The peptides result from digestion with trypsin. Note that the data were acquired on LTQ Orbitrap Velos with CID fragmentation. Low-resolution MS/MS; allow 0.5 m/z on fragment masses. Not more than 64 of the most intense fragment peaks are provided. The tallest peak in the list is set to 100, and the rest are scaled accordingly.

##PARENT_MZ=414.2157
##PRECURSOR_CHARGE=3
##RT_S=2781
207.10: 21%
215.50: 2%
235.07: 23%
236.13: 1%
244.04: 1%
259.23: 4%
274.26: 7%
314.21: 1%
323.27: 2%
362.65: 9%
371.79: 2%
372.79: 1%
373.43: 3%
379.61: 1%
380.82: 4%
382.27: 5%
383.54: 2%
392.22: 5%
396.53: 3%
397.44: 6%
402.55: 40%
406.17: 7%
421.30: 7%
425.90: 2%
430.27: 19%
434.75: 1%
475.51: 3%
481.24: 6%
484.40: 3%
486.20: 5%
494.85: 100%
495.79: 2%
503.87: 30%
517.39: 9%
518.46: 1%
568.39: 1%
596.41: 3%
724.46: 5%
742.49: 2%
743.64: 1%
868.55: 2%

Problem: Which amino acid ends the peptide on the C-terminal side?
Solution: The residue is arginine (R).

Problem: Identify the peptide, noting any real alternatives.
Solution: SFFVDQSGVVR
Probability: 99%

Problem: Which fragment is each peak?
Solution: 274.26: y2 | 373.43: y3 | 517.39: y5 | 259.23: y5++ | 380.82: y7++ | 503.87: y9++ | 235.07: b2 | 382.27: b3 | 481.24: b4 | 596.41: b5 | 724.46: b6 | 362.65: b6++ | 406.17: b7++ | 868.55: b8 | 484.40: b9++ | 742.49: y7-H2O | 371.79: y7-H2O++ | 494.85: y9-H2O++ | 397.44: b7-H2O++ | 425.90: b8-H2O++ | 207.10: a2 | 430.27: y4 or y8++ | 518.46: y5 iso1 | 743.64: y7-H2O iso1

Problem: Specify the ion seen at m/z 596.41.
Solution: For m/z 596.41, the assignment is b5: the first 5 residues (SFFVD), charge 1+.

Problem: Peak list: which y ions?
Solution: y2, y3, y5, y7 and y9.

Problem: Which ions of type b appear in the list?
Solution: b2, b3, b4, b5, b6, b7, b8 and b9.